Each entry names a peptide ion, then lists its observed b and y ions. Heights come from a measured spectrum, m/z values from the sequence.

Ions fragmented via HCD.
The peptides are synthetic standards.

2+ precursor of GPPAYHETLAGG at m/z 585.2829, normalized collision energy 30
133.061; 50 y2 | 155.081; 64 b2 | 204.098; 33 y3 | 252.134; 12 b3
317.182; 5 y4 | 323.171; 6 b4 | 376.672; 4 b7++ | 427.196; 4 b8++
483.738; 16 b9++ | 486.235; 4 b5 | 519.256; 18 b10++ | 547.767; 6 b11++
556.772; 5 y11++ | 623.294; 8 b6 | 684.331; 8 y7 | 752.336; 7 b7
847.394; 6 y8 | 853.384; 13 b8 | 918.432; 6 y9 | 966.468; 46 b9
1015.484; 100 y10 | 1037.505; 36 b10

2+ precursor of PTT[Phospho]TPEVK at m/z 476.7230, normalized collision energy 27
147.113; 76 y1 | 199.108; 36 b2 | 246.181; 100 y2 | 380.122; 28 b3
472.277; 64 y4 | 481.169; 28 b4 | 573.324; 45 y5 | 707.265; 43 b6
855.386; 28 y7

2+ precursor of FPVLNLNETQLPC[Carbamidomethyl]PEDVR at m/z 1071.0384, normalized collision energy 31
175.119; 11 y1 | 245.128; 28 b2 | 274.187; 64 y2 | 344.197; 24 b3
389.214; 6 y3 | 457.281; 12 b4 | 571.324; 12 b5 | 615.310; 21 y5
684.408; 7 b6 | 729.338; 3 y12++ | 775.340; 8 y6 | 872.393; 100 y7
927.493; 4 b8 | 985.477; 26 y8 | 1028.541; 3 b9 | 1113.536; 11 y9
1156.600; 6 b10 | 1214.583; 23 y10 | 1269.684; 2 b11 | 1343.626; 18 y11
1457.669; 33 y12 | 1570.753; 17 y13 | 1684.796; 21 y14 | 1797.880; 10 y15
1896.948; 3 y16

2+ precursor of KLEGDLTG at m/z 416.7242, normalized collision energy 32
177.087; 70 y2 | 242.186; 9 b2 | 371.229; 12 b3 | 379.208; 4 b7++
428.250; 9 b4 | 543.277; 100 b5 | 656.361; 86 b6 | 757.409; 2 b7